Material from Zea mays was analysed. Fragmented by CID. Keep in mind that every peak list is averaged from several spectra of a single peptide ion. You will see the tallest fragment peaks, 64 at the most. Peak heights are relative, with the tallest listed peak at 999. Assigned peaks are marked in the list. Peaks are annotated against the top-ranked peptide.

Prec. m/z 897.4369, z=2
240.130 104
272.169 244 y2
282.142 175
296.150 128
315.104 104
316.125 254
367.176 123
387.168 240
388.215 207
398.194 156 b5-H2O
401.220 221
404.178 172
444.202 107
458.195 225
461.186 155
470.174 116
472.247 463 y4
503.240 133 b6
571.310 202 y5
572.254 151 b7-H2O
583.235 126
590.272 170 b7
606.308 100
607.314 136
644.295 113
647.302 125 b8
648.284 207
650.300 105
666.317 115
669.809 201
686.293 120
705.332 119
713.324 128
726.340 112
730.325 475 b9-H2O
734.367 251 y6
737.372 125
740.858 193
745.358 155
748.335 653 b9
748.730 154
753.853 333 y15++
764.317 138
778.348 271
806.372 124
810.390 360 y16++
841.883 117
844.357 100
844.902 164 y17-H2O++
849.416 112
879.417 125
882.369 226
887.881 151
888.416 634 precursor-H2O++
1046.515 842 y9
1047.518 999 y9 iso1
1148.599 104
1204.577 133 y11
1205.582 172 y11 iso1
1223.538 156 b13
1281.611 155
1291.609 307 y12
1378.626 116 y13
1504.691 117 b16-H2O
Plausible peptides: {"SSLGASSGTPTNYVAEPR": "99%"}
Modifications: none; Formula: C75H120N22O29; Calculated monoisotopic mass: 1792.8592 Da; Share of listed intensity explained: 54%